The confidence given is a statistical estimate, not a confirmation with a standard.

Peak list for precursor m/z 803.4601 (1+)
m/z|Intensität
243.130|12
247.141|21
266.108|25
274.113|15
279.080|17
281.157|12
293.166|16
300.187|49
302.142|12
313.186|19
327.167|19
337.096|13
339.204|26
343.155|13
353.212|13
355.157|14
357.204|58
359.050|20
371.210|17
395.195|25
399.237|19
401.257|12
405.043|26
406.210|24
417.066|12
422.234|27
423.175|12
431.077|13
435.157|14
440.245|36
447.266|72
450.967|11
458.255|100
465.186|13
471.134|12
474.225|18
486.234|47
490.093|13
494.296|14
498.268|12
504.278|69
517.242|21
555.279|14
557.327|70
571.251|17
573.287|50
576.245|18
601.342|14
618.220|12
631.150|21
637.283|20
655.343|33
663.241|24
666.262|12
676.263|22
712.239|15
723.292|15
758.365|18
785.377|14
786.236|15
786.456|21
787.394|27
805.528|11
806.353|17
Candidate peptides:
1. FVVTGPAL, probability 99%
Modified residues: none
Formula: C39H62N8O10
Calculated monoisotopic mass: 802.4589 Da
Explained intensity: 37%
Bonds covered: 5 of 7
Neutral mass: 802.453 Da
Stretches of unproven order: F1-V2, A7-L8
What each peak is: {"y3": 300.187, "y4": 357.204, "y5": 458.255, "y6": 557.327, "b2": 247.141, "b4": 447.266, "b5": 504.278, "b6": 601.342, "y4-H2O": 339.204, "y5-H2O": 440.245, "p-NH3": 786.456, "int(TGPA)": 327.167}

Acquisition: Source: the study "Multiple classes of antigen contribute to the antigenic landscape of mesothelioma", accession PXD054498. Sample from Homo sapiens. Sample conditions: material: pleural effusion cells; clinical group: epithelioid malignant pleural mesothelioma; extract: HLA class I peptides (W6/32 immunoprecipitation). The peptides were measured without protease digestion. Instrument: Bruker Daltonics timsTOF series.